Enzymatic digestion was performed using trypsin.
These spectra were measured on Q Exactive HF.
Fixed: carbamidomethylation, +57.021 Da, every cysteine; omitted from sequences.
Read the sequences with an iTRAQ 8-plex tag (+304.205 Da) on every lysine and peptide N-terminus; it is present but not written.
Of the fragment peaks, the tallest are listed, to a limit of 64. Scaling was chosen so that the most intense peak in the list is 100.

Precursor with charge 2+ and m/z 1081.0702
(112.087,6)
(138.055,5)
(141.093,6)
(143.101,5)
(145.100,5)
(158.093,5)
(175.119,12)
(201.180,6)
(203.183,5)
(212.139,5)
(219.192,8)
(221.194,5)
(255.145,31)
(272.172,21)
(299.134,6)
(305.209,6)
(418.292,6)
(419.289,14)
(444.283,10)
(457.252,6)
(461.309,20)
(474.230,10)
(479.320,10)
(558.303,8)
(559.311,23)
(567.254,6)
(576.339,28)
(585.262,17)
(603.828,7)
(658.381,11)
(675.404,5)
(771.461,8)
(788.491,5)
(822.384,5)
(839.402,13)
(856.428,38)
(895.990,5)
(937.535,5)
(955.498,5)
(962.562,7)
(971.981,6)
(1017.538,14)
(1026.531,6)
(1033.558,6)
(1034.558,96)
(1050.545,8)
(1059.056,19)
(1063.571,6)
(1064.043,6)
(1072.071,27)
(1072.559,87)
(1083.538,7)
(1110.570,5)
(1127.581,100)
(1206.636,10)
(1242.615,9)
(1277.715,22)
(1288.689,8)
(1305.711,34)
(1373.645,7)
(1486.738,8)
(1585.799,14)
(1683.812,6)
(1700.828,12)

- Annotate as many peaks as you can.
  112.087 (Imm-R-NH3), 158.093 (y1-NH3), 175.119 (y1), 255.145 (y2-NH3), 272.172 (y2), 299.134 (int PSN), 457.252 (y4), 461.309 (b1), 558.303 (y5), 559.311 (b2-NH3), 576.339 (b2), 585.262 (int PSNTGQ), 603.828 (b8++), 658.381 (b3-NH3), 675.404 (b3), 771.461 (b4-NH3), 788.491 (b4), 839.402 (y8-NH3), 856.428 (y8), 955.498 (y9), 1017.538 (b6-NH3), 1026.531 (y10), 1034.558 (b6), 1072.071 (prec-H2O++), 1072.559 (prec-NH3++), 1110.570 (y11-NH3), 1127.581 (y11), 1206.636 (b8), 1242.615 (y12), 1277.715 (a9), 1288.689 (b9-NH3), 1305.711 (b9), 1373.645 (y13), 1486.738 (y14), 1585.799 (y15), 1683.812 (y16-NH3), 1700.828 (y16)

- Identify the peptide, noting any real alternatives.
  RDVIMDTAVPSNTGQPR
Match confidence: confident, 99%

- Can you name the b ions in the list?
  b1, b2, b3, b4, b6, b8 and b9.

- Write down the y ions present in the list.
  y1, y2, y4, y5, y8, y9, y10, y11, y12, y13, y14, y15 and y16.